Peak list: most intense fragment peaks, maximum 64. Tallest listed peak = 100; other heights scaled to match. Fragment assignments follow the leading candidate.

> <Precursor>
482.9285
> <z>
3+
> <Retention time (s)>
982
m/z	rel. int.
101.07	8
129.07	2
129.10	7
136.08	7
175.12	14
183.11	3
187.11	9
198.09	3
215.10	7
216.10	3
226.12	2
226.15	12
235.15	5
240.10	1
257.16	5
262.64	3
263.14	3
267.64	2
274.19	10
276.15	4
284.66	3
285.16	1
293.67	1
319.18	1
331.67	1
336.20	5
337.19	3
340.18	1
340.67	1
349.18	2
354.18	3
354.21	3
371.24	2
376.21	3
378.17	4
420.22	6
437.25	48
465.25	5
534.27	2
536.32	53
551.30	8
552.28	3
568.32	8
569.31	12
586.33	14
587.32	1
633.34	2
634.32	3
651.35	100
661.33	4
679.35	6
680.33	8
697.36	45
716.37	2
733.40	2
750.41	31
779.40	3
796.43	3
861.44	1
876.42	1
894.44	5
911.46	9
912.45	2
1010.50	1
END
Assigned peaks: y1 175.12, y2 274.19, y3 437.25, y4 536.32, y5 651.35, y6 750.41, b2 226.15, b3 354.21, b5 569.31, b5^2 285.16, b6 697.36, b6^2 349.18, b7 796.43, b8 911.46, y2-NH3 257.16, y3-NH3 420.22, y5-H2O 633.34, y5-NH3 634.32, y7-NH3 861.44, b3-H2O 336.20, b3-NH3 337.19, b4-NH3 465.25, b5-H2O 551.30, b5-NH3 552.28, b5-H2O^2 276.15, b6-H2O 679.35, b6-NH3 680.33, b6-H2O^2 340.18, b6-NH3^2 340.67, b7-NH3 779.40, b8-NH3 894.44, VD-CO internal 187.11, QS-H2O internal 198.09, VD internal 215.10, QS internal 216.10, PQ internal 226.12, VY-CO internal 235.15, VY internal 263.14, PQQ internal 354.18, DVY internal 378.17, Q immonium 101.07, Y immonium 136.08
Matches:
* KPQQSQVDVYVR (prob. 0.99)
Molecular formula: C63H103N19O20 | Theoretical neutral mass: 1445.7627 Da | Intensity explained: 87% | From protein: 37S ribosomal protein rsm22 (SMACR_09106, A0A8S8ZEF1) | Protein positions: 350-361

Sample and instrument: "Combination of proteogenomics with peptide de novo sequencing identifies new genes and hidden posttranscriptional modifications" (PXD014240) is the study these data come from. Sample origin: Sordaria macrospora. Sample conditions: strain: R19027 (wild type); genotype: wild type; genome: PRJNA391581; material: mycelium; time: 7 days; medium: BMM liquid medium; method: trypsin digestion, pH 8. Proteins were subjected to digestion with trypsin.